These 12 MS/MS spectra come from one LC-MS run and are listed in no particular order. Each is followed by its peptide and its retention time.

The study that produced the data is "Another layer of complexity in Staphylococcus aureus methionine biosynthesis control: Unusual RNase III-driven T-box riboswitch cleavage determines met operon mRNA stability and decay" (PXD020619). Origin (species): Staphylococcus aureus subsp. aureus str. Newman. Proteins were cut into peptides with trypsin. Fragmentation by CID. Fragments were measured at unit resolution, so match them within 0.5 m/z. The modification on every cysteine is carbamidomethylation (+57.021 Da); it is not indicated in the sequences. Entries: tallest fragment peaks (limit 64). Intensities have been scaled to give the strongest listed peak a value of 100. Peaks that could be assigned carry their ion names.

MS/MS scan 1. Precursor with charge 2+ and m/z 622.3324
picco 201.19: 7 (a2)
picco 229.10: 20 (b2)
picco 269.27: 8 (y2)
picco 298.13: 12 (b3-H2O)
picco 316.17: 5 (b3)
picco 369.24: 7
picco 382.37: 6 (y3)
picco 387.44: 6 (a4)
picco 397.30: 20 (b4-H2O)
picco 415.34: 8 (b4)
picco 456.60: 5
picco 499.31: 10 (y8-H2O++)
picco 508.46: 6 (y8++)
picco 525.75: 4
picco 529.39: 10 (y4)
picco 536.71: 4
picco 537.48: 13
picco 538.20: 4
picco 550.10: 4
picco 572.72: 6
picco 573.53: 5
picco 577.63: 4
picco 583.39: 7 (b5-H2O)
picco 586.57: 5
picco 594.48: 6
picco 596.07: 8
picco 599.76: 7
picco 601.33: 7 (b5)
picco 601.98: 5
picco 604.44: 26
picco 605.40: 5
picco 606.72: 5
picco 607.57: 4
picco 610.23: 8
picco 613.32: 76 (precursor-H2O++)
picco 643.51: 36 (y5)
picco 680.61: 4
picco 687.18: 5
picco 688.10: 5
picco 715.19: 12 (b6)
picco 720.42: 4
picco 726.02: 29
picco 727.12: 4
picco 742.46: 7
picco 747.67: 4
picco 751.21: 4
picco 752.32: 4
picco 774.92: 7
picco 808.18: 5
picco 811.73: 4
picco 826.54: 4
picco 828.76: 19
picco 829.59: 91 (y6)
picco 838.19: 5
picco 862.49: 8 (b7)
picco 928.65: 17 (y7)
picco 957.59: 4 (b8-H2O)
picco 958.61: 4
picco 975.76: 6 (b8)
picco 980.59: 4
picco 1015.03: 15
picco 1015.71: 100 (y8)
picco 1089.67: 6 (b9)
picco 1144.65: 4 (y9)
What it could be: {"VESVWNFINK(+8)": 0.99}
RT: 108.5 min

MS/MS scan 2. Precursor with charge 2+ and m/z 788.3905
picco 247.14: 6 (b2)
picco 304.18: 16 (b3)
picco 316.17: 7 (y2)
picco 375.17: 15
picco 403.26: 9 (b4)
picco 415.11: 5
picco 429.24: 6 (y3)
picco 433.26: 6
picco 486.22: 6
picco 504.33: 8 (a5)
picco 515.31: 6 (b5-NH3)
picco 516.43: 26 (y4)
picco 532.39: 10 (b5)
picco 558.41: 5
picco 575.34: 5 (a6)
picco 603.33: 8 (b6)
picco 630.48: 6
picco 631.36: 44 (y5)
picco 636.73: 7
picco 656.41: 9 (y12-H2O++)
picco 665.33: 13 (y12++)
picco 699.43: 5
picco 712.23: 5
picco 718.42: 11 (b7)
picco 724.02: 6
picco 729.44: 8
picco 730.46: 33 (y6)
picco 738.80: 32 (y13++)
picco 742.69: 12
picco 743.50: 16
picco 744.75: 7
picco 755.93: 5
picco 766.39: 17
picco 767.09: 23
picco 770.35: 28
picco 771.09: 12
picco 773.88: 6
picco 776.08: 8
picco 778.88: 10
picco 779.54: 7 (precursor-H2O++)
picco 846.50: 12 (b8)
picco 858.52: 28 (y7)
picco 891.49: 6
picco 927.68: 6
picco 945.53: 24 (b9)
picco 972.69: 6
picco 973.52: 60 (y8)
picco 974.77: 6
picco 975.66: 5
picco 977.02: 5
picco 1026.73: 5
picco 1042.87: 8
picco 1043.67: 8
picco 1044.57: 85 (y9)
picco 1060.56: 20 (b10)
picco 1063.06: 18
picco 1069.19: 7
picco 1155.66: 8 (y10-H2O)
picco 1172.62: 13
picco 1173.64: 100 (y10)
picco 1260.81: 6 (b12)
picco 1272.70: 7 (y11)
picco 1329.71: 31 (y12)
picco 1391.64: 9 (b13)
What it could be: {"VFGVEADQVDSLMR(+10)": 0.99}
RT: 111.4 min

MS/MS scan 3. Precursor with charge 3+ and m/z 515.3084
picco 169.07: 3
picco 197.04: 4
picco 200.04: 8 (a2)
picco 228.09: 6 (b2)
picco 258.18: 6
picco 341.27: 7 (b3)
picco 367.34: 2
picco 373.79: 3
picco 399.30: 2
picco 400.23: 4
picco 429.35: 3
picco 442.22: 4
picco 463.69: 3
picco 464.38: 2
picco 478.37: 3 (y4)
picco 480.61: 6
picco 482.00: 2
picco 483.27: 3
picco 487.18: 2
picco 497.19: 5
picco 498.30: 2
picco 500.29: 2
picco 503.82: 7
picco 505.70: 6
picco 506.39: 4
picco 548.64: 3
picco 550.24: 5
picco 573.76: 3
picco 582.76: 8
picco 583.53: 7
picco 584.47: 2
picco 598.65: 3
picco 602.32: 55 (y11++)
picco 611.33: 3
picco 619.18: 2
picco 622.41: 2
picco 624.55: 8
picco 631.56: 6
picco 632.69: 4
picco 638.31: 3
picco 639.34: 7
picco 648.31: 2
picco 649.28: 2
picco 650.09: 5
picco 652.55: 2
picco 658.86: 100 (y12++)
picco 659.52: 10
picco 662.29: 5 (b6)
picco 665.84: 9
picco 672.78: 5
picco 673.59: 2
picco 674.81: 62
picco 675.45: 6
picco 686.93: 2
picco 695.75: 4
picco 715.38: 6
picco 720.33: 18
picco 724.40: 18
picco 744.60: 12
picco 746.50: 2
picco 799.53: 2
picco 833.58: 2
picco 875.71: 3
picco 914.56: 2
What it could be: {"NLLGTYLHGPILPK(+8)": 0.99}
RT: 100.5 min

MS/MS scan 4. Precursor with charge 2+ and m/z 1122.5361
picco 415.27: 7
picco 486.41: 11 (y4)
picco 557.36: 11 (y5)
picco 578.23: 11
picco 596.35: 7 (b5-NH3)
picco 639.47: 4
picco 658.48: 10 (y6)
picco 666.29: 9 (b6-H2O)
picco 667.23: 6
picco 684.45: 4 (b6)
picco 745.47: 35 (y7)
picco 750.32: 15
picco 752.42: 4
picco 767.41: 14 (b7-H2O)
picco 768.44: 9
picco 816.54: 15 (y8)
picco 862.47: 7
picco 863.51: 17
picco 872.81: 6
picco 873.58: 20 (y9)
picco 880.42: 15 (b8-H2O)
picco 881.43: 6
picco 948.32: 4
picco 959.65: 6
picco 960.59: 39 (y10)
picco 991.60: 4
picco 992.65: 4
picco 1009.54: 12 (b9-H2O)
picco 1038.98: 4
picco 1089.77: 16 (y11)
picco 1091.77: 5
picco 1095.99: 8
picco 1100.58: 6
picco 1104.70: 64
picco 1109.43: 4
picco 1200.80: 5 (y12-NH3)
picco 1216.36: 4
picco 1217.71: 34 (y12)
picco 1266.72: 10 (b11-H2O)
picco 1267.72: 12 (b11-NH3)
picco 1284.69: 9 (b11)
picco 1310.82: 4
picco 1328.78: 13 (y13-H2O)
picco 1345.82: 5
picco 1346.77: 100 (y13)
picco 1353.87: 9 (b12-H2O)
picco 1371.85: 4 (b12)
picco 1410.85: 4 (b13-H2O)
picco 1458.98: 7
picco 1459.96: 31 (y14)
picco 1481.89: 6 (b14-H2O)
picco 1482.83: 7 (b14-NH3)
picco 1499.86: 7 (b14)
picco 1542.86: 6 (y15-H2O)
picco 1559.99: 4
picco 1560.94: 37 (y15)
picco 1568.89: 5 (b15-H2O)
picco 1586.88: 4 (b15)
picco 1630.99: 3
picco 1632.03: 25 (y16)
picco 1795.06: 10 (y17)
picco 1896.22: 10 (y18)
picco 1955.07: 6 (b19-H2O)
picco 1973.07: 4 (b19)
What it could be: {"QGYTYATIEQESGASTATISR(+10)": 0.99}
RT: 81.3 min

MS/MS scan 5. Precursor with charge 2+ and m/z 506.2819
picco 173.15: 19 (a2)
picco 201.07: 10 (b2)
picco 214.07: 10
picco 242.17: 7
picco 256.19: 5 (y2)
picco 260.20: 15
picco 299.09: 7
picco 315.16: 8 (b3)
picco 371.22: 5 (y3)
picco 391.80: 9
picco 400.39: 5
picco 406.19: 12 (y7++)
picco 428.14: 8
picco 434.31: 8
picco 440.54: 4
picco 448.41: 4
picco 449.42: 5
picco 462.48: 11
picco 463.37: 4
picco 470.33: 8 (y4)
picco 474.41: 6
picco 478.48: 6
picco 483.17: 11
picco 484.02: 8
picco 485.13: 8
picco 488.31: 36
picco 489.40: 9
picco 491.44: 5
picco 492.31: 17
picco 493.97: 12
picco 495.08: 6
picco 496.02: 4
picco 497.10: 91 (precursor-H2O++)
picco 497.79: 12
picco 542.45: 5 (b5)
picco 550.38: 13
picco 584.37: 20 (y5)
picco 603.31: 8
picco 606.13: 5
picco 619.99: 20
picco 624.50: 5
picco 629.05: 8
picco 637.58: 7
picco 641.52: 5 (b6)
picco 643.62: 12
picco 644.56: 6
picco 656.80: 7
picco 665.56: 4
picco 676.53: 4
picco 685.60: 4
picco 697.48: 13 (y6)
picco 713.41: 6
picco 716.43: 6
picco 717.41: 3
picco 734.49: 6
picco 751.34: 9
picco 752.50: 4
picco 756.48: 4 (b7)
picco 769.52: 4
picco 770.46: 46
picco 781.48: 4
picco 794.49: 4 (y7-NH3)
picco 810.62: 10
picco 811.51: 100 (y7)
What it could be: {"SININVDTK(+8)": 0.99}
RT: 53.0 min

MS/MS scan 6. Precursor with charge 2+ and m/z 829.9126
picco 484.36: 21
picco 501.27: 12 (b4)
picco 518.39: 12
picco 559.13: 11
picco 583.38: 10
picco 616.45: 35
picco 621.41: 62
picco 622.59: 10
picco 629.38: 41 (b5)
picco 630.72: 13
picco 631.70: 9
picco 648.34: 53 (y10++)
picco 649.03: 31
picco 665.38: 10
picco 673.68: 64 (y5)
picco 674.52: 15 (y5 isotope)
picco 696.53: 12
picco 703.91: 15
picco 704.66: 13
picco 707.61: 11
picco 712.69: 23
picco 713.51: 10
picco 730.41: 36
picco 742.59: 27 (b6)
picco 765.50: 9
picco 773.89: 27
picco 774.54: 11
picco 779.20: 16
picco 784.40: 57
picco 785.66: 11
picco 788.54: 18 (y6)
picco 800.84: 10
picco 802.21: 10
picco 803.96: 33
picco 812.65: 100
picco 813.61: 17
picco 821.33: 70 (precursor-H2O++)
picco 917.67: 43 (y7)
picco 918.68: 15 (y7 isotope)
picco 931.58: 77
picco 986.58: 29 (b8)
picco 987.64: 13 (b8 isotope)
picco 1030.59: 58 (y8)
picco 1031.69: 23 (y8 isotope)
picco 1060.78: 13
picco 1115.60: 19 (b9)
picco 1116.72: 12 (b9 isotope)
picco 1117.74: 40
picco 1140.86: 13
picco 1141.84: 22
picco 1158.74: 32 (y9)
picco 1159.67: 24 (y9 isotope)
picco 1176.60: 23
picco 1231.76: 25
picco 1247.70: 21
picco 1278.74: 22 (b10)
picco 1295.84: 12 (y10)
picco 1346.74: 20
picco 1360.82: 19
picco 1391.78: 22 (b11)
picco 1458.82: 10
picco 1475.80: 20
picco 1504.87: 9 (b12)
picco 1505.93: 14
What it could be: {"SFEHQIEDEYLLK(+8)": 0.99}
RT: 90.6 min

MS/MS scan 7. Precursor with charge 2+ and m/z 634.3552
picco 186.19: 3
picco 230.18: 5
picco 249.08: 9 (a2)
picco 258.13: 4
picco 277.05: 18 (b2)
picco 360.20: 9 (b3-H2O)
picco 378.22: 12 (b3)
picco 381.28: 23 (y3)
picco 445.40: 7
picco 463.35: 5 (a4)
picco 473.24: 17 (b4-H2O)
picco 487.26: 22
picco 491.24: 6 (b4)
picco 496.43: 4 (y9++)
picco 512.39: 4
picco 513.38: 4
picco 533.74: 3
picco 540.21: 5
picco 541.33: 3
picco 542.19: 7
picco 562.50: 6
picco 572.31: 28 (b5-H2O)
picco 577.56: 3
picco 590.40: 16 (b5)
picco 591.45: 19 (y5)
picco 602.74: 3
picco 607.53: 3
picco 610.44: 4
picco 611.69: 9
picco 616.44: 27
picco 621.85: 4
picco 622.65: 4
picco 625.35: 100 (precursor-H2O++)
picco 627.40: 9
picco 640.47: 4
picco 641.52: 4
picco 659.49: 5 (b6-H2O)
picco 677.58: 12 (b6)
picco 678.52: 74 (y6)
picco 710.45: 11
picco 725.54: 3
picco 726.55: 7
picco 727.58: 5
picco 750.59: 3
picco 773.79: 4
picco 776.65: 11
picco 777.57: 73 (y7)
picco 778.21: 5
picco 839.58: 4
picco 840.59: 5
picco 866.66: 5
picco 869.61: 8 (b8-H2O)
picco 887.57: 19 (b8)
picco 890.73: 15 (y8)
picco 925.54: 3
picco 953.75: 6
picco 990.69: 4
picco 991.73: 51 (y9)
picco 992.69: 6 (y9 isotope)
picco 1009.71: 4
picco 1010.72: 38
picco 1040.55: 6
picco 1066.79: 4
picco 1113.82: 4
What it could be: {"FETIVSPLPEK(+8)": 0.99}
RT: 85.6 min

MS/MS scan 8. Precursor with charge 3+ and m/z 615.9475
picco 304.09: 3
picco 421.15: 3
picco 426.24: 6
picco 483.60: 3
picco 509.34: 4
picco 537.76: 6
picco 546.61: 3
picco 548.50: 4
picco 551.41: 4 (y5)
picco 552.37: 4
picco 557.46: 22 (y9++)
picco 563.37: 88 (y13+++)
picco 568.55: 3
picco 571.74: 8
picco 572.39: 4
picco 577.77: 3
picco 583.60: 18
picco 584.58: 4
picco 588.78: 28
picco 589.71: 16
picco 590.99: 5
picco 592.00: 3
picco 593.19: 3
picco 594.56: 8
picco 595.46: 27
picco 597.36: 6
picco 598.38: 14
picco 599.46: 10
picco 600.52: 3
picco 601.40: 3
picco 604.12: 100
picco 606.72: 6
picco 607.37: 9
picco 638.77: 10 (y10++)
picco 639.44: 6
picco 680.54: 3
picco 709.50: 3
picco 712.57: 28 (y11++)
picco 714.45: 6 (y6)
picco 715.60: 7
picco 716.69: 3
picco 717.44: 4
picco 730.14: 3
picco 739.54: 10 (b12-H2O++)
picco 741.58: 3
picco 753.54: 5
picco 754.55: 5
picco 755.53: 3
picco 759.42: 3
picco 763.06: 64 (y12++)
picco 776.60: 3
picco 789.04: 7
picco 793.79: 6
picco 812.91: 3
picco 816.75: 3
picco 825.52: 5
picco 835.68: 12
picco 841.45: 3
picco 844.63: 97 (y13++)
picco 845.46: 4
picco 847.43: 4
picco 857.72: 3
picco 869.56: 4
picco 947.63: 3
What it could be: {"GTYTM(ox)YFDHYAEVPK(+8)": 0.99}
RT: 86.4 min

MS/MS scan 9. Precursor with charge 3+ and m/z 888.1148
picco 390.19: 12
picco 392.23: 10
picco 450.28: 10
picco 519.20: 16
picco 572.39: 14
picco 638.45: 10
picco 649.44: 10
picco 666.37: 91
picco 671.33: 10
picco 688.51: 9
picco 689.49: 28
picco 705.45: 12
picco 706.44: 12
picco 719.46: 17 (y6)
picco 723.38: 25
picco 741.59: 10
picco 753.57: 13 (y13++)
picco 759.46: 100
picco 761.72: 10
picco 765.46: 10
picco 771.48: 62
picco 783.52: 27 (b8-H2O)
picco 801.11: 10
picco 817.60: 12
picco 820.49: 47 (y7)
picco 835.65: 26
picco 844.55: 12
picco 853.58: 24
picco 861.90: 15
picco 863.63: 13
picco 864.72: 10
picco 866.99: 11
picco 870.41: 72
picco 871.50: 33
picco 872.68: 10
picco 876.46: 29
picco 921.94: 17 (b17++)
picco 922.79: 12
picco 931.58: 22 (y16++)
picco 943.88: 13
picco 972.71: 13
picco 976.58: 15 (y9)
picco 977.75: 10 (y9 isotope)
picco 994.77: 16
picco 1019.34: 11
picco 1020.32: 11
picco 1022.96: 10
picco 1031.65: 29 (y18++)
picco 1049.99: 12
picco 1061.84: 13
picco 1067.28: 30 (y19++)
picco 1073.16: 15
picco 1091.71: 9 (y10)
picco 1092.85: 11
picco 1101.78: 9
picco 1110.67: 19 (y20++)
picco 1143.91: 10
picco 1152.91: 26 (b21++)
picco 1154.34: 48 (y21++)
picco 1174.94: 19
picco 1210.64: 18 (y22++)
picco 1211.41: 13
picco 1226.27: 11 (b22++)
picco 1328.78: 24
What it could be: {"ELLSSATVDQLK(+8)DYDGVTTMQFGK(+8)": 0.99}
RT: 121.1 min

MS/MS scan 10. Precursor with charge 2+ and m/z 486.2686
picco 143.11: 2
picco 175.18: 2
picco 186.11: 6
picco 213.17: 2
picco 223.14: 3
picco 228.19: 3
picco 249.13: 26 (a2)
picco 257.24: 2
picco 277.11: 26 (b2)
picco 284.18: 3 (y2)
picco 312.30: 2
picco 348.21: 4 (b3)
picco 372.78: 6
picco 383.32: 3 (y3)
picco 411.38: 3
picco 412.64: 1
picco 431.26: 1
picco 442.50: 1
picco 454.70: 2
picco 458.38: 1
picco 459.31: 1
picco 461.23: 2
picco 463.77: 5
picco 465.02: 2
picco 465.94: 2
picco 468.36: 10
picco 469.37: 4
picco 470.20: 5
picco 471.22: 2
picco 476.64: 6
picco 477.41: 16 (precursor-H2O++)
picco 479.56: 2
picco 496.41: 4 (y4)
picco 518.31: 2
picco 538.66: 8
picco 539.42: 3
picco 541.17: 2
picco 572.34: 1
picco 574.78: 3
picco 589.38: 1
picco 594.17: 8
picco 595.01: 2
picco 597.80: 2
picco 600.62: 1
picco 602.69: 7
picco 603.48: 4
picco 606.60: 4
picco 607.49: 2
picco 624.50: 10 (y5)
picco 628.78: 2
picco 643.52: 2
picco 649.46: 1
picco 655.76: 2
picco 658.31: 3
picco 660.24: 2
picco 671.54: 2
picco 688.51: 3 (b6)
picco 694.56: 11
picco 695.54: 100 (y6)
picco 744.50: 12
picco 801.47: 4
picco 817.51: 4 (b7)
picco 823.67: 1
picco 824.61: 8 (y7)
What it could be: {"FEAQLVEK(+8)": 0.99}
RT: 54.0 min

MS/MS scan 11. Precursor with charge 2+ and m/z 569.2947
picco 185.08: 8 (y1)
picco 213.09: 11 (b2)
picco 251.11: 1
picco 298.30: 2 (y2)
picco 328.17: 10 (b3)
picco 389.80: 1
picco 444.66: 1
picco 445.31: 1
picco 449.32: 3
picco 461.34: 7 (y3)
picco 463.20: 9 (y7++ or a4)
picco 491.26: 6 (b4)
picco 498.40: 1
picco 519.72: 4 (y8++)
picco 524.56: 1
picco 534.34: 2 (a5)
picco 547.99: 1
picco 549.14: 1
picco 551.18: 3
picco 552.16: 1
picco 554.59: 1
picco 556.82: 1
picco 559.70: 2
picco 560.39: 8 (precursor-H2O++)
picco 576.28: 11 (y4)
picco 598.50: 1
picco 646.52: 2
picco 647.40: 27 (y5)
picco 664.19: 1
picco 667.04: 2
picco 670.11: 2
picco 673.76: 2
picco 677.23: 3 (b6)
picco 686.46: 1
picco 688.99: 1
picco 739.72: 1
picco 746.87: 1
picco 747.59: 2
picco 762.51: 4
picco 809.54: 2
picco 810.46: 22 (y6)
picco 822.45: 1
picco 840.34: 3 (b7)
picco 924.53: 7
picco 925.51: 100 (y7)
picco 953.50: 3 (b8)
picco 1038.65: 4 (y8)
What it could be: {"VLDYADYIR(+10)": 0.99}
RT: 93.6 min

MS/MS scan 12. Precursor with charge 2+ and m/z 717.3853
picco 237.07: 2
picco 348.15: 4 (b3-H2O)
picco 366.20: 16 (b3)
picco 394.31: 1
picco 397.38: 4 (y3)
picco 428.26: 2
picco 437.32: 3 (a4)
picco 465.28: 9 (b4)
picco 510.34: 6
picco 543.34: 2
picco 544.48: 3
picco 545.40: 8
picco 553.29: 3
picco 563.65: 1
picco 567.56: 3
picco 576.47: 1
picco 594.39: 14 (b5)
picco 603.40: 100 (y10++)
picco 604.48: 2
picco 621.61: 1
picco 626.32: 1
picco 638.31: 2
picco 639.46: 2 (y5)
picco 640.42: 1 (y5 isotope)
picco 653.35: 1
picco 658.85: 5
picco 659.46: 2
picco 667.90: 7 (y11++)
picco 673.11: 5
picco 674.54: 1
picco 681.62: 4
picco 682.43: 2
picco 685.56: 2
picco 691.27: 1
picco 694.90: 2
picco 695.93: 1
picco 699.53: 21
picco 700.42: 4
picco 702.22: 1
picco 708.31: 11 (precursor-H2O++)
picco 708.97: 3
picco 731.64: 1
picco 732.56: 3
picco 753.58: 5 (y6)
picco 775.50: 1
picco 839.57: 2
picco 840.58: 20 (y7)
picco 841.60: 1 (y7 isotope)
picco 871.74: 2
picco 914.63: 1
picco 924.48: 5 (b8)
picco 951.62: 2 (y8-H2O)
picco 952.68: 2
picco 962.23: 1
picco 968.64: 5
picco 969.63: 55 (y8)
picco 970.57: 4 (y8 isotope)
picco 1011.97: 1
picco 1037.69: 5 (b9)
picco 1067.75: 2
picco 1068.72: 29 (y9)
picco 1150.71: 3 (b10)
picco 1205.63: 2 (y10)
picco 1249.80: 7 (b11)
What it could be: {"VEHVESNEILVR(+10)": 0.99}
RT: 52.4 min